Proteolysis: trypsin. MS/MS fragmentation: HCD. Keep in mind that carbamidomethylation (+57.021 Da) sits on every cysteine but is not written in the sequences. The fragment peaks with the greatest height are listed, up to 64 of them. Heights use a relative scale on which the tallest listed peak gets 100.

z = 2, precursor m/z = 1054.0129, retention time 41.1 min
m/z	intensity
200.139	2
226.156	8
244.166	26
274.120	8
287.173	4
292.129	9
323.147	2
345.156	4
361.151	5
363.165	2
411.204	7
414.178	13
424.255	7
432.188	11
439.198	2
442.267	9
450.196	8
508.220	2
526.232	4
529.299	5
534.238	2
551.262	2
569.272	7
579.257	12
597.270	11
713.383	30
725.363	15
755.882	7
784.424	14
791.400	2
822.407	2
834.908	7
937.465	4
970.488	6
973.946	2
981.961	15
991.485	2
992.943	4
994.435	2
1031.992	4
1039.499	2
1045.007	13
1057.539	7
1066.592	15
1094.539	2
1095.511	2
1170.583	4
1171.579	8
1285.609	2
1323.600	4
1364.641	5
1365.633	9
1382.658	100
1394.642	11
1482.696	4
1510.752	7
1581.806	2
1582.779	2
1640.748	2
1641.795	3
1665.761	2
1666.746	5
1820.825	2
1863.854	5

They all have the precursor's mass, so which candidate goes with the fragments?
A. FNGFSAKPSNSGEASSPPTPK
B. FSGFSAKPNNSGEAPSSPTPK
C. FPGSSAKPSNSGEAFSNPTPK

FSGFSAKPNNSGEAPSSPTPK, option B.

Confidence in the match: 99%
Peak labels:
200.139 int AK
226.156 y2-H2O
244.166 y2
274.120 b3-H2O
287.173 int SAK
292.129 b3
363.165 int GFSA
411.204 a4
424.255 y4-H2O
439.198 b4
442.267 y4
508.220 b5-H2O
526.232 b5
529.299 y5
569.272 b11^2
579.257 b6-H2O
597.270 b6
713.383 y7
725.363 b7
755.882 y15^2
784.424 y8
791.400 y16^2
822.407 b8
834.908 y17^2
970.488 y10
1039.499 y11-H2O
1045.007 p-H2O^2
1285.609 y13
1323.600 b13
1364.641 y14-H2O
1365.633 y14-NH3
1382.658 y14
1394.642 b14
1510.752 y15
1581.806 y16
1665.761 b17
1863.854 b19